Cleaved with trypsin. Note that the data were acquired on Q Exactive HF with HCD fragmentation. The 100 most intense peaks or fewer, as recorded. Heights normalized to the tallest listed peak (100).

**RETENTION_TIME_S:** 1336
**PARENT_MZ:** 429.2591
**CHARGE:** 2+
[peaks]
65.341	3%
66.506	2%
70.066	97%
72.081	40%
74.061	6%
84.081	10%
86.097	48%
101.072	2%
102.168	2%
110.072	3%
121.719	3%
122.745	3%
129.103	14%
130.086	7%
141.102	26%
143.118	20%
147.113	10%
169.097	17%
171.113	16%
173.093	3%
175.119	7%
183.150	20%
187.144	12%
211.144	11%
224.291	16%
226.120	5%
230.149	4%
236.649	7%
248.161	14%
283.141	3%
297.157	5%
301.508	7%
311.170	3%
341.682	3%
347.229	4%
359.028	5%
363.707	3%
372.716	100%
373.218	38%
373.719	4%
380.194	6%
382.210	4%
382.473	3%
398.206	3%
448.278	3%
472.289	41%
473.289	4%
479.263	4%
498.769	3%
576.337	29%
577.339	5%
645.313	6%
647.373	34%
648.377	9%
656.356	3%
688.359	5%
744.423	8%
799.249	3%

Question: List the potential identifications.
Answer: LPAGATVTK
Confidence: very strong, 99%

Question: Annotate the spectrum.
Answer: 372.716 is y8²⁺, 70.066 is imm(P), 86.097 is imm(L/I), 72.081 is imm(V), 373.218 is y8²⁺ isotope, 647.373 is y7, 576.337 is y6, 141.102 is internal-PA-CO, 183.150 is a2, 169.097 is internal-PA, 129.103 is y1-H2O, 248.161 is y2, 211.144 is b2, 84.081 is imm(K-NH3), 147.113 is y1, 648.377 is y7 isotope, 744.423 is y8, 130.086 is y1-NH3, 74.061 is imm(T), 577.339 is y6 isotope, 226.120 is internal-PAG, 297.157 is internal-PAGA, 373.719 is y8²⁺ 2nd isotope, 230.149 is y2-H2O, 347.229 is y3, 448.278 is y4, 398.206 is internal-PAGAT, 173.093 is internal-AT